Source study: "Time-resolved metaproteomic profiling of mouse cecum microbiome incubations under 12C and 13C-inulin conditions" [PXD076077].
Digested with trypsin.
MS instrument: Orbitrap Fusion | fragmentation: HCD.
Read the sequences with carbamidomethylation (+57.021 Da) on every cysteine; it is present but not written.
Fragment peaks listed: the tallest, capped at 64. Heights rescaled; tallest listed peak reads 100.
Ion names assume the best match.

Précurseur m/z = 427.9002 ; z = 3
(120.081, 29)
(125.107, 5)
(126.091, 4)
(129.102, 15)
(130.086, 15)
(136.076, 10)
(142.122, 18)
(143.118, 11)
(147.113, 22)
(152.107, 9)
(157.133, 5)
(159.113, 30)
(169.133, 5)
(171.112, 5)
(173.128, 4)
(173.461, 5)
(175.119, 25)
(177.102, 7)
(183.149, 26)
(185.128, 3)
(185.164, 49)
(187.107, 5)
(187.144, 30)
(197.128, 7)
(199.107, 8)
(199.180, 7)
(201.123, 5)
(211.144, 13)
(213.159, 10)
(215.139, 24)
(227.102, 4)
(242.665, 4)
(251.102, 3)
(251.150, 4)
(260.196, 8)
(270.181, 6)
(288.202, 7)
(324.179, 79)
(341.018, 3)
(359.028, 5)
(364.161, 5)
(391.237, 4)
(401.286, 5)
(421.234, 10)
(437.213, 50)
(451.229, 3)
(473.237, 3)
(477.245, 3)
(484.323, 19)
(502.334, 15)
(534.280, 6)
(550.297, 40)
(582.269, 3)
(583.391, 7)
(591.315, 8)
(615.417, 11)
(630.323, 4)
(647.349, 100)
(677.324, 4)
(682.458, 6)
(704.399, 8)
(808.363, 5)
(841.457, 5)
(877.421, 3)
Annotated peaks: {"187.144": "a2+", "215.139": "b2+", "147.113": "y1+", "130.086": "y1-NH3+", "129.102": "y1-H2O+", "421.234": "y7++", "260.196": "y2+", "591.315": "y5+", "704.399": "y6+", "197.128": "b2-H2O+", "534.280": "y9++", "841.457": "y7+", "391.237": "y3+", "477.245": "y8-NH3++"}
Possible sequences: {"LTPEHLAEMIK": "99%"}
Modified residues: none | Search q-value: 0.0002 | Observed mass: 1280.679 Da